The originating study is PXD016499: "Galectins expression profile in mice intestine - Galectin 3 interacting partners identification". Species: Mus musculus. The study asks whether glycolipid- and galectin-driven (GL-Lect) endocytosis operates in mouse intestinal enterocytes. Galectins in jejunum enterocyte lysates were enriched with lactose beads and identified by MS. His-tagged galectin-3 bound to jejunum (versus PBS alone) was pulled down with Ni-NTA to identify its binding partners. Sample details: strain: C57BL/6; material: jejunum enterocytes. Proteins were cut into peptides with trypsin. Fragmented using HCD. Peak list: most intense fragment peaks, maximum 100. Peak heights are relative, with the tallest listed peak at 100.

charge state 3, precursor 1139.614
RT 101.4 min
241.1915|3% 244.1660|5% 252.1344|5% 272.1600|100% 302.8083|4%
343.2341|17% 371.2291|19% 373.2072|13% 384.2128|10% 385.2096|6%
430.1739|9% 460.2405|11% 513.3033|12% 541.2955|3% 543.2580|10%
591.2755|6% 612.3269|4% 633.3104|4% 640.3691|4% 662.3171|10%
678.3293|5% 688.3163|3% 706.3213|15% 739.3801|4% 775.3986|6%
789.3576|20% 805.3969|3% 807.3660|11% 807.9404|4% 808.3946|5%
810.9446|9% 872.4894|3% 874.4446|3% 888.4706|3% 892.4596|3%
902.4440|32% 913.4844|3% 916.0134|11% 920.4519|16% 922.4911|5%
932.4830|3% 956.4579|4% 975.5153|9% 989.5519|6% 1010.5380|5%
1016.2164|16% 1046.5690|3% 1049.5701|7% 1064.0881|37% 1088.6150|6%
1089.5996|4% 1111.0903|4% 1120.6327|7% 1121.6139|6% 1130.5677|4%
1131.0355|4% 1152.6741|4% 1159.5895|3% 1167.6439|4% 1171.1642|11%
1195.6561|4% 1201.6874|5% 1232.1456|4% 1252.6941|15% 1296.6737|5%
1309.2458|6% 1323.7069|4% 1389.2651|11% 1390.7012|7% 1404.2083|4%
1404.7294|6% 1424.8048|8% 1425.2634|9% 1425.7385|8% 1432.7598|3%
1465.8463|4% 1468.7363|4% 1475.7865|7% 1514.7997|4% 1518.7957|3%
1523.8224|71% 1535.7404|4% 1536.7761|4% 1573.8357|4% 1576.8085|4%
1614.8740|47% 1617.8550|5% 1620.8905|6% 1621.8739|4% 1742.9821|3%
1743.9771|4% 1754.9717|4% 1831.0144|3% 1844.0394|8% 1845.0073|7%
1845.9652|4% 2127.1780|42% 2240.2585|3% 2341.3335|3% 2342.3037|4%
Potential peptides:
- TGLVPTAC(+57.02)LYTIPSVTKPSTQLLSLLAMSPEK 0.99
Calculated mass: 3415.8347 Da
Explained intensity: 61%
Cleavages seen: 20 of 31
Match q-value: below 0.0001
Protein match: Unconventional myosin-VIIb (Myo7b, Q99MZ6)
Protein's organism: Mus musculus
Residues whose order the peaks leave open: T1-L3, P5-A7, P13-V15, P18-Q21, P30-K32
Peak labels:
  373.2072 y3
  460.2405 y4
  591.2755 y5
  662.3171 y6
  775.3986 y7
  888.4706 y8
  975.5153 y9
  1088.6150 y10
  1201.6874 y11
  1614.8740 y15
  807.9404 y15^2
  1742.9821 y16
  1844.0394 y17
  2127.1780 y20
  1064.0881 y20^2
  2240.2585 y21
  1120.6327 y21^2
  2341.3335 y22
  1171.1642 y22^2
  1252.6941 y23^2
  1309.2458 y24^2
  1389.2651 y25^2
  1523.8224 y28^2
  272.1600 b3
  371.2291 b4
  640.3691 b7
  913.4844 b9
  1573.8357 b15
  1514.7997 y28-18^2
  1620.8905 y30-18^2
  1159.5895 b11-18
  244.1660 a3
  343.2341 a4
  385.2096 int. PSVT
  430.1739 int. PTAC(+57.02)
  513.3033 int. PSVTK
  543.2580 int. PTAC(+57.02)L
  706.3213 int. PTAC(+57.02)LY
  1743.9771 y16 M+1